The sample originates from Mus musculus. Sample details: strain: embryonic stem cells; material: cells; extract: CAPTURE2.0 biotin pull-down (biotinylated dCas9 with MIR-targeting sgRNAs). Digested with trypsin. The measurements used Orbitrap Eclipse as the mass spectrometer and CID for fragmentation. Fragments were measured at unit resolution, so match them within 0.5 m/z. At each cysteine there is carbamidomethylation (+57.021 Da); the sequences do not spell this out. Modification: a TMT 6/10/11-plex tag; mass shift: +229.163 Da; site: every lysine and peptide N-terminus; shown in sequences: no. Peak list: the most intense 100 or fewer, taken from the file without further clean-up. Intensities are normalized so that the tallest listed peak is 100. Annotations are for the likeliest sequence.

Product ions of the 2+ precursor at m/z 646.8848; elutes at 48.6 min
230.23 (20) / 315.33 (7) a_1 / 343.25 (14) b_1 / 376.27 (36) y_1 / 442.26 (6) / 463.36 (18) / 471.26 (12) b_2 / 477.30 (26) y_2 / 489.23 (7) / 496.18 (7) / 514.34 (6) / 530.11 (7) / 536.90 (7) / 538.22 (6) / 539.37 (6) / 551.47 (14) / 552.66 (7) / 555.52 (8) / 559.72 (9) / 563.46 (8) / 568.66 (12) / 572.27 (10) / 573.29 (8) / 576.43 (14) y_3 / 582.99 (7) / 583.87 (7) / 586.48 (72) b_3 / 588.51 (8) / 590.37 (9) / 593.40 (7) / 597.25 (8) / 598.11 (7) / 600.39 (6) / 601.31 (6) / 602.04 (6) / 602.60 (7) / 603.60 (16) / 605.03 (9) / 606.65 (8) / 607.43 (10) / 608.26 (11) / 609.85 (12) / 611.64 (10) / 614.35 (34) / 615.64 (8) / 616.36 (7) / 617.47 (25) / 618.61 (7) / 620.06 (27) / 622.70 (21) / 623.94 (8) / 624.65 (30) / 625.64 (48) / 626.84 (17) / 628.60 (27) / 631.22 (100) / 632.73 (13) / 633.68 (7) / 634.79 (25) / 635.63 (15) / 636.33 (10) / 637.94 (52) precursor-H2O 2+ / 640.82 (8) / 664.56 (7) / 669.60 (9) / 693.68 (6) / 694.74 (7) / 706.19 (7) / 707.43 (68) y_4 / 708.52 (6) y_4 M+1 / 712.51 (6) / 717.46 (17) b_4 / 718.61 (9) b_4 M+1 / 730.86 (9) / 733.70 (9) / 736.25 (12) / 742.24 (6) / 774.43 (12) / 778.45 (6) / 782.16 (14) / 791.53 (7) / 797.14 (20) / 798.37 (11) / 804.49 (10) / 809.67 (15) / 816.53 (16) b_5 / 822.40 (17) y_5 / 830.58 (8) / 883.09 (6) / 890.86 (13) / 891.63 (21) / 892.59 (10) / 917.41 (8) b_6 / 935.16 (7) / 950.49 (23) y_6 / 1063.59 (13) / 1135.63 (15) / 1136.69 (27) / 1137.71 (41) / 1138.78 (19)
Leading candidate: LQDMVTK, firm, 99%
Modified residues: only the fixed ones
Bond coverage: 6 of 6
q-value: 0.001
Order not shown by the fragments: none